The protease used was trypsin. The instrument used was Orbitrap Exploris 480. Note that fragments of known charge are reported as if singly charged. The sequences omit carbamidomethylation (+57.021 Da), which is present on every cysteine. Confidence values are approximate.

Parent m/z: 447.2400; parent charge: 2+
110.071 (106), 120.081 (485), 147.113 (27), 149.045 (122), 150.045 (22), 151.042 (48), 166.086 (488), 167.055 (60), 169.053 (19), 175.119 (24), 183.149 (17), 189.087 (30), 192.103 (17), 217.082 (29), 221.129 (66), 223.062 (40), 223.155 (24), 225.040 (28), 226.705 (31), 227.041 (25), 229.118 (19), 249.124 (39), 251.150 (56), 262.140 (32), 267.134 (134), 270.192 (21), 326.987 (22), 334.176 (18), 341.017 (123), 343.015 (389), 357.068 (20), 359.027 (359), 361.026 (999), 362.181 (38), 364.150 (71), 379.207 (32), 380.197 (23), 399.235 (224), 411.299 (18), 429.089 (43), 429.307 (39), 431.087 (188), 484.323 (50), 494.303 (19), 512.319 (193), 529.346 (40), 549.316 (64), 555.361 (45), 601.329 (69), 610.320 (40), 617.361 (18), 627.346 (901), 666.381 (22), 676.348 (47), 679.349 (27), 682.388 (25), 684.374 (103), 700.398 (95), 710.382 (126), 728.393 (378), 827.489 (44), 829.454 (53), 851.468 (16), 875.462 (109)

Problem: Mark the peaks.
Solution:
166.086  y(1) +F
267.134  y(2) +T
270.192  b(2) +RI
399.235  b(3) +E
512.319  b(4) +I
627.346  b(5) +D
728.393  b(6) +T
249.124  y(2)-H2O
364.150  y(3)-H2O
494.303  b(4)-H2O
610.320  b(5)-NH3
710.382  b(6)-H2O
484.323  a(4)
700.398  a(6)
189.087  int. DT-CO
217.082  int. DT
229.118  int. ID
120.081  imm F

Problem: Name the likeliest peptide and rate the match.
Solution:
1. RIEIDTF: confident, 98%

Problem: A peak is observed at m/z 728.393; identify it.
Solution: That's b(6) at m/z 728.393, in other words the first 6 residues (RIEIDT), charge 1+.

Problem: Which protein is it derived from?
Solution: Ubiquitin carboxyl-terminal hydrolase 20 (USP20, Q9Y2K6), residues 795 to 801.